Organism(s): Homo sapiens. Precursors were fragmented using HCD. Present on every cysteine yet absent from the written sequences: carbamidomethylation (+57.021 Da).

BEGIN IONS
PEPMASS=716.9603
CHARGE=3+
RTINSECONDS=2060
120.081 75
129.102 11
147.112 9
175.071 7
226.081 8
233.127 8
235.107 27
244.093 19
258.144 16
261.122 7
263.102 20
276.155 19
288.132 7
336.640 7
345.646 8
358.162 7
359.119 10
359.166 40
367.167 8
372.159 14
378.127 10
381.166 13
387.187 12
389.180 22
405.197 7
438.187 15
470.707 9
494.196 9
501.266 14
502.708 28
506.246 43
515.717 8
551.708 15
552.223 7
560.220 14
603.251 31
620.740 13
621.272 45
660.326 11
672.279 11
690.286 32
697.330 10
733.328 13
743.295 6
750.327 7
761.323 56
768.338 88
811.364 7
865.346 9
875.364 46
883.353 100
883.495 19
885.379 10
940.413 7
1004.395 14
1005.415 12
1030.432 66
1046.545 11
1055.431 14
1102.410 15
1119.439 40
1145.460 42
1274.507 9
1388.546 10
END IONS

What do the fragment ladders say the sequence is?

With a charge of 3+, the precursor at m/z 716.9603 amounts to 2147.859 Da as a neutral molecule.

y series, read from the C-terminus, beginning at water plus a proton (19.018):
y1 147.112: +128.094 = K
y2 276.155: +129.043 = E
y3 405.197: +129.042 = E
y4 506.246: +101.049 = T
y5 621.272: +115.026 = D
y6 768.338: +147.066 = F
y8 1030.432: +262.094 = tentatively D + F, or M + M, order unknown
y9 1145.460: +115.028 = D
y10 1274.507: +129.047 = E
y11 1388.546: +114.039 = N
Difference between MH+ and the last y ion: 760.32 = an unassigned stretch

b-ion series, N-terminus onward, starting at 1.007 (a proton):
b ion 359.166: +358.159 = an unassigned stretch
b ion 603.251: +244.085 = tentatively D + E, or M(+15.99) + P, order unknown
b ion 690.286: +87.035 = S
b ion 761.323: +71.037 = A
b ion 875.364: +114.041 = N
b ion 1119.439: +244.075 = tentatively D + E, or M(+15.99) + P, order unknown

What the steps support is <358.159><244.085>SANED<262.094>FDTEEK; they leave the rest open.

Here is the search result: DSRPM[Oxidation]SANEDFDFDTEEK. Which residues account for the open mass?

The gap of 358.159 is DSR, calculated 358.160.
The gap of 244.085 is PM[Oxidation], calculated 244.088.
The gap of 262.094 is FD, calculated 262.095.
Whole peptide: calculated 2147.859 Da, measured 2147.859.

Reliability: firm
Assigned peaks: 147.112: y1, 276.155: y2, 405.197: y3, 506.246: y4, 621.272: y5, 768.338: y6, 1030.432: y8, 515.717: y8++, 1145.460: y9, 1274.507: y10, 1388.546: y11, 359.166: b3, 603.251: b5, 690.286: b6, 345.646: b6++, 761.323: b7, 381.166: b7++, 875.364: b8, 438.187: b8++, 502.708: b9++, 1119.439: b10, 560.220: b10++, 129.102: y1-H2O, 258.144: y2-H2O, 387.187: y3-H2O, 750.327: y6-H2O, 672.279: b6-H2O, 336.640: b6-H2O++, 372.159: b7-H2O++, 811.364: b8-CH4SO, 940.413: b9-CH4SO, 494.196: b9-NH3++, 1055.431: b10-CH4SO, 1102.410: b10-NH3, 551.708: b10-NH3++, 175.071: a2, 733.328: a7, 226.081: internal NE-H2O, 235.107: internal DF-CO, 244.093: internal NE, 263.102: internal DF, 359.119: internal NED, 378.127: internal DFD, 120.081: immonium F